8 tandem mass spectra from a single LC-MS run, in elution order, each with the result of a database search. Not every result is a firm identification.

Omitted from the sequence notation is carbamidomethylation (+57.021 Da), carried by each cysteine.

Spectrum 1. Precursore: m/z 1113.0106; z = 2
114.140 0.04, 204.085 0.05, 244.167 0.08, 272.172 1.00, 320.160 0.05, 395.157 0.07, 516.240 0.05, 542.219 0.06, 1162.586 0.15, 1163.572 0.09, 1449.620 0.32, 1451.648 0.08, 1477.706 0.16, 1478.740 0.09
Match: TSQQALFPDNTYGVDSGGDPR (confidence 0.60)
Matched peaks:
114.140 0.04 (unknown), 204.085 0.05 (unknown), 244.167 0.08 (unknown), 272.172 1.00 (y2), 320.160 0.05 (internal YGV), 395.157 0.07 (unknown), 516.240 0.05 (b5), 542.219 0.06 (unknown), 1162.586 0.15 (unknown), 1163.572 0.09 (unknown), 1449.620 0.32 (y14), 1451.648 0.08 (unknown), 1477.706 0.16 (unknown), 1478.740 0.09 (unknown)

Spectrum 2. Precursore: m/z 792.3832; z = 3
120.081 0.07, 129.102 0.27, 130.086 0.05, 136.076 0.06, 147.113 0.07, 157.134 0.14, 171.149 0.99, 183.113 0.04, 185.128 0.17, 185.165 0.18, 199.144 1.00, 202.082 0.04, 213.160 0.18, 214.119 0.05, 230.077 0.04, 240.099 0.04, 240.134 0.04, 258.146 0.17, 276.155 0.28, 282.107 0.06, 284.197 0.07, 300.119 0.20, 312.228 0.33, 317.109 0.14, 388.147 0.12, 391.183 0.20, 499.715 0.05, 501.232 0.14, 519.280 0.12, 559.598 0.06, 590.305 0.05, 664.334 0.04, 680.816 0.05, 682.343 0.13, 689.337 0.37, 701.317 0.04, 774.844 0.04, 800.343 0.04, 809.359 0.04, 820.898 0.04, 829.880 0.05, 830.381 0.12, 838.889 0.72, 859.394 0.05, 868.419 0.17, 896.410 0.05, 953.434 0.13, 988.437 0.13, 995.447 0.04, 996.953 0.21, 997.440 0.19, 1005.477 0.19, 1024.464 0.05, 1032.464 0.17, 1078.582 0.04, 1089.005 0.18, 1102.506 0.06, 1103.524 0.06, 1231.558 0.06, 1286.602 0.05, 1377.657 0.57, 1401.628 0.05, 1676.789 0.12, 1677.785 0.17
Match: VVLASNDPSDPFQHWYKDEK (confidence 0.99)
Precursor mass error: +2.0 ppm
Bonds covered: 14 of 19
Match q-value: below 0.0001
Matched peaks:
120.081 0.07 (immonium F), 129.102 0.27 (y1-H2O), 130.086 0.05 (y1-NH3), 136.076 0.06 (immonium Y), 147.113 0.07 (y1), 157.134 0.14 (internal LA-CO), 171.149 0.99 (a2), 183.113 0.04 (unknown), 185.128 0.17 (internal LA), 185.165 0.18 (internal VL-CO), 199.144 1.00 (b2), 202.082 0.04 (internal SN), 213.160 0.18 (internal VL), 214.119 0.05 (unknown), 230.077 0.04 (internal ND), 240.099 0.04 (unknown), 240.134 0.04 (unknown), 258.146 0.17 (y2-H2O), 276.155 0.28 (y2), 282.107 0.06 (internal DPS-H2O), 284.197 0.07 (internal VLA), 300.119 0.20 (internal DPS), 312.228 0.33 (b3), 317.109 0.14 (internal SND), 388.147 0.12 (internal ASND), 391.183 0.20 (y3), 499.715 0.05 (unknown), 501.232 0.14 (unknown), 519.280 0.12 (y4), 559.598 0.06 (unknown), 590.305 0.05 (unknown), 664.334 0.04 (y5-H2O), 680.816 0.05 (y10-NH3(2+)), 682.343 0.13 (y5), 689.337 0.37 (y10(2+)), 701.317 0.04 (unknown), 774.844 0.04 (unknown), 800.343 0.04 (unknown), 809.359 0.04 (unknown), 820.898 0.04 (unknown), 829.880 0.05 (y13-H2O(2+)), 830.381 0.12 (y13-NH3(2+)), 838.889 0.72 (y13(2+)), 859.394 0.05 (internal PFQHWY), 868.419 0.17 (y6), 896.410 0.05 (y14(2+)), 953.434 0.13 (y15(2+)), 988.437 0.13 (y7-NH3), 995.447 0.04 (unknown), 996.953 0.21 (y16(2+)), 997.440 0.19 (unknown), 1005.477 0.19 (y7), 1024.464 0.05 (unknown), 1032.464 0.17 (y17(2+)), 1078.582 0.04 (unknown), 1089.005 0.18 (y18(2+)), 1102.506 0.06 (unknown), 1103.524 0.06 (unknown), 1231.558 0.06 (unknown), 1286.602 0.05 (unknown), 1377.657 0.57 (y10), 1401.628 0.05 (unknown), 1676.789 0.12 (y13), 1677.785 0.17 (y13+i)

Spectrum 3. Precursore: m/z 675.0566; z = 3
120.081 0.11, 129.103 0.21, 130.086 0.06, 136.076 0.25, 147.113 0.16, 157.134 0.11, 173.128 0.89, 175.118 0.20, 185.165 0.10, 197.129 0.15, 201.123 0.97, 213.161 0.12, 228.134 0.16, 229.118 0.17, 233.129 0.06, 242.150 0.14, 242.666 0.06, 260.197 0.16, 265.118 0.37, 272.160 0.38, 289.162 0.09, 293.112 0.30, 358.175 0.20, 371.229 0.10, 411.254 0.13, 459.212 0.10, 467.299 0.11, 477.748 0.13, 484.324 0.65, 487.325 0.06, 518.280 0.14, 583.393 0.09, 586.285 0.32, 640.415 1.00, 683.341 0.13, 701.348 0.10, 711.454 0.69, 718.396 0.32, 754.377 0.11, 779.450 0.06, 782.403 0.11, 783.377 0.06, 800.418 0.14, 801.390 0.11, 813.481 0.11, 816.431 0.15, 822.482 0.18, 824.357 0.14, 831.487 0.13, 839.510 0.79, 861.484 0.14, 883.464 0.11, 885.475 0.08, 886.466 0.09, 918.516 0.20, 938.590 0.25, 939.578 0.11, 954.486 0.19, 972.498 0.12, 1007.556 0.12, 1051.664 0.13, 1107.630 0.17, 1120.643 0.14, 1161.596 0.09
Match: TVAITDQATALVQAGVPVIR (confidence 0.99)
Precursor mass error: +0.3 ppm
Bonds covered: 10 of 19
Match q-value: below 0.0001
Matched peaks:
120.081 0.11 (unknown), 129.103 0.21 (unknown), 130.086 0.06 (unknown), 136.076 0.25 (unknown), 147.113 0.16 (unknown), 157.134 0.11 (unknown), 173.128 0.89 (a2), 175.118 0.20 (y1), 185.165 0.10 (internal LV-CO), 197.129 0.15 (internal VP), 201.123 0.97 (b2), 213.161 0.12 (internal LV), 228.134 0.16 (internal VQ), 229.118 0.17 (unknown), 233.129 0.06 (unknown), 242.150 0.14 (unknown), 242.666 0.06 (y4(2+)), 260.197 0.16 (unknown), 265.118 0.37 (unknown), 272.160 0.38 (b3), 289.162 0.09 (unknown), 293.112 0.30 (unknown), 358.175 0.20 (unknown), 371.229 0.10 (unknown), 411.254 0.13 (unknown), 459.212 0.10 (unknown), 467.299 0.11 (y4-NH3), 477.748 0.13 (unknown), 484.324 0.65 (y4), 487.325 0.06 (unknown), 518.280 0.14 (unknown), 583.393 0.09 (y5), 586.285 0.32 (unknown), 640.415 1.00 (y6), 683.341 0.13 (unknown), 701.348 0.10 (unknown), 711.454 0.69 (y7), 718.396 0.32 (unknown), 754.377 0.11 (unknown), 779.450 0.06 (unknown), 782.403 0.11 (b8-H2O), 783.377 0.06 (unknown), 800.418 0.14 (b8), 801.390 0.11 (unknown), 813.481 0.11 (unknown), 816.431 0.15 (unknown), 822.482 0.18 (y8-NH3), 824.357 0.14 (unknown), 831.487 0.13 (unknown), 839.510 0.79 (y8), 861.484 0.14 (unknown), 883.464 0.11 (unknown), 885.475 0.08 (unknown), 886.466 0.09 (unknown), 918.516 0.20 (unknown), 938.590 0.25 (unknown), 939.578 0.11 (unknown), 954.486 0.19 (b10-H2O), 972.498 0.12 (b10), 1007.556 0.12 (unknown), 1051.664 0.13 (y10), 1107.630 0.17 (unknown), 1120.643 0.14 (unknown), 1161.596 0.09 (unknown)
Probable second peptide in the scan: EYVPPYLDQSLSIEELK (3+, m/z 675.01): y1 147.113, y2 260.197, b2 293.112, y4 518.280, b5 586.285, y6 718.396, y7 831.487, y8 918.516, y10 1161.596

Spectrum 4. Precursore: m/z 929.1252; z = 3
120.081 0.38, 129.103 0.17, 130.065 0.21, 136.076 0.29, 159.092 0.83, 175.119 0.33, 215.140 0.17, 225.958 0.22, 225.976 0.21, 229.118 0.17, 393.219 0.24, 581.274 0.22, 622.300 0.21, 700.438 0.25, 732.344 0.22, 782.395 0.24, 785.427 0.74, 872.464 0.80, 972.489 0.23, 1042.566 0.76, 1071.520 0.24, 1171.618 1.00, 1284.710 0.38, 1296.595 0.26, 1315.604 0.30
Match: ITKDGQEEVAEDWLEIGSPWEVVR (confidence 0.90)
Precursor mass error: -2.5 ppm
Bonds covered: 9 of 23
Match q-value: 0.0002
Matched peaks:
120.081 0.38 (unknown), 129.103 0.17 (unknown), 130.065 0.21 (unknown), 136.076 0.29 (unknown), 159.092 0.83 (immonium W), 175.119 0.33 (y1), 215.140 0.17 (b2), 225.958 0.22 (unknown), 225.976 0.21 (unknown), 229.118 0.17 (internal EV), 393.219 0.24 (y6(2+)), 581.274 0.22 (unknown), 622.300 0.21 (unknown), 700.438 0.25 (unknown), 732.344 0.22 (unknown), 782.395 0.24 (unknown), 785.427 0.74 (y6), 872.464 0.80 (y7), 972.489 0.23 (unknown), 1042.566 0.76 (y9), 1071.520 0.24 (b10), 1171.618 1.00 (y10), 1284.710 0.38 (y11), 1296.595 0.26 (unknown), 1315.604 0.30 (b12)

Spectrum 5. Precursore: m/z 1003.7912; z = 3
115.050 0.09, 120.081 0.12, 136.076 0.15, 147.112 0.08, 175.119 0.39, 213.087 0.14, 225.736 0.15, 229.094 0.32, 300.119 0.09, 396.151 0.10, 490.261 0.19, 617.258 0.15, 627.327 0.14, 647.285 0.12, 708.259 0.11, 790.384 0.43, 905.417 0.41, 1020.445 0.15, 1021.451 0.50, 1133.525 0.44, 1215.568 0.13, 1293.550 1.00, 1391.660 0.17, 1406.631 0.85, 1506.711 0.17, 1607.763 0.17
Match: GGNPDSNTLISDMTTVICLDDYHSLDR (confidence 0.90)
Precursor mass error: +0.9 ppm
Bonds covered: 11 of 26
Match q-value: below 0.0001
Matched peaks:
115.050 0.09 (b2), 120.081 0.12 (unknown), 136.076 0.15 (immonium Y), 147.112 0.08 (unknown), 175.119 0.39 (y1), 213.087 0.14 (internal PD), 225.736 0.15 (unknown), 229.094 0.32 (b3), 300.119 0.09 (internal PDS), 396.151 0.10 (unknown), 490.261 0.19 (y4), 617.258 0.15 (unknown), 627.327 0.14 (y5), 647.285 0.12 (y10(2+)), 708.259 0.11 (unknown), 790.384 0.43 (y6), 905.417 0.41 (y7), 1020.445 0.15 (y8), 1021.451 0.50 (unknown), 1133.525 0.44 (y9), 1215.568 0.13 (unknown), 1293.550 1.00 (y10), 1391.660 0.17 (unknown), 1406.631 0.85 (y11), 1506.711 0.17 (unknown), 1607.763 0.17 (unknown)

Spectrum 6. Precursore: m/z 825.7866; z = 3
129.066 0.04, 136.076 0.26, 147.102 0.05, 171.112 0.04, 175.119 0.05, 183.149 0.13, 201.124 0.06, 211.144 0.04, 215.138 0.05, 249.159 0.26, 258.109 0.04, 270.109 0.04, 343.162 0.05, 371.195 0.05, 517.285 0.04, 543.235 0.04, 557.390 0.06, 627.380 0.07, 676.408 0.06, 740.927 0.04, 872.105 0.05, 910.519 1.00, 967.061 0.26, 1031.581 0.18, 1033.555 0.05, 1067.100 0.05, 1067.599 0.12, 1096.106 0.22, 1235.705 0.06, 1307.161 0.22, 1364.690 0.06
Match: GDLGAELPIEEVPLLQEDIIRR (confidence 0.90)
Precursor mass error: -0.0 ppm
Bonds covered: 8 of 21
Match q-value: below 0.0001
Matched peaks:
129.066 0.04 (internal GA), 136.076 0.26 (unknown), 147.102 0.05 (unknown), 171.112 0.04 (internal LG), 175.119 0.05 (y1), 183.149 0.13 (internal LP-CO), 201.124 0.06 (unknown), 211.144 0.04 (internal LP), 215.138 0.05 (unknown), 249.159 0.26 (unknown), 258.109 0.04 (internal QE), 270.109 0.04 (unknown), 343.162 0.05 (b4), 371.195 0.05 (internal LQE), 517.285 0.04 (unknown), 543.235 0.04 (unknown), 557.390 0.06 (y4), 627.380 0.07 (unknown), 676.408 0.06 (y11(2+)), 740.927 0.04 (y12(2+)), 872.105 0.05 (unknown), 910.519 1.00 (y15(2+)), 967.061 0.26 (y16(2+)), 1031.581 0.18 (y17(2+)), 1033.555 0.05 (unknown), 1067.100 0.05 (y18(2+)), 1067.599 0.12 (y18(2+)+i), 1096.106 0.22 (unknown), 1235.705 0.06 (y10-NH3), 1307.161 0.22 (unknown), 1364.690 0.06 (unknown)

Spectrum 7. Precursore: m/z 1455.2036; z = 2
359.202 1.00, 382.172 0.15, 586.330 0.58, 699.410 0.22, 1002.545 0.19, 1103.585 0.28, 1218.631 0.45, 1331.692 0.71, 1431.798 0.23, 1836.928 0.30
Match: YIPSNTFSYYDQVLDTTAMLGAVPSR (confidence 0.90)
Precursor mass error: -0.9 ppm
Bonds covered: 8 of 25
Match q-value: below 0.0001
Matched peaks:
359.202 1.00 (y3), 382.172 0.15 (unknown), 586.330 0.58 (y6), 699.410 0.22 (y7), 1002.545 0.19 (y10), 1103.585 0.28 (y11), 1218.631 0.45 (y12), 1331.692 0.71 (y13), 1431.798 0.23 (unknown), 1836.928 0.30 (y17)

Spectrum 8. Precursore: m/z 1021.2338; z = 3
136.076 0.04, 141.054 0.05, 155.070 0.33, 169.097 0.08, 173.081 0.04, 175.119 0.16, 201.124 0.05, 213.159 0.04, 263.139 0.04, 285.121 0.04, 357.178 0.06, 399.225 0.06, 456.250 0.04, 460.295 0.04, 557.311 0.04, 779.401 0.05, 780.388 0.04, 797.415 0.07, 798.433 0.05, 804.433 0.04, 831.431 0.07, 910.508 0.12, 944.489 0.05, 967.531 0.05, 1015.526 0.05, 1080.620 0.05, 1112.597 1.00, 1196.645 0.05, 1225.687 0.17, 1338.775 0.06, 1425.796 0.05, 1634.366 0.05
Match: LDQVNQVIGIDLLSQSLLPAIVELAEDR (confidence 0.99)
Precursor mass error: +2.9 ppm
Bonds covered: 14 of 27
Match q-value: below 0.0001
Matched peaks:
136.076 0.04 (unknown), 141.054 0.05 (unknown), 155.070 0.33 (unknown), 169.097 0.08 (internal PA), 173.081 0.04 (unknown), 175.119 0.16 (y1), 201.124 0.05 (a2), 213.159 0.04 (internal VI), 263.139 0.04 (unknown), 285.121 0.04 (unknown), 357.178 0.06 (b3), 399.225 0.06 (internal IGID), 456.250 0.04 (b4), 460.295 0.04 (unknown), 557.311 0.04 (unknown), 779.401 0.05 (b7-H2O), 780.388 0.04 (b7-NH3), 797.415 0.07 (b7), 798.433 0.05 (unknown), 804.433 0.04 (unknown), 831.431 0.07 (y7), 910.508 0.12 (b8), 944.489 0.05 (y8), 967.531 0.05 (b9), 1015.526 0.05 (y9), 1080.620 0.05 (b10), 1112.597 1.00 (y10), 1196.645 0.05 (unknown), 1225.687 0.17 (y11), 1338.775 0.06 (y12), 1425.796 0.05 (y13), 1634.366 0.05 (unknown)

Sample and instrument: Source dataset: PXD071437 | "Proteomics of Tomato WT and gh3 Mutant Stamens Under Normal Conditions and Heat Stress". This one is from Solanum lycopersicum. Recorded for this sample: strain: Micro-Tom; material: stamens from 10 mm floral buds. Proteolytic enzyme: trypsin. Which instrument? Q Exactive.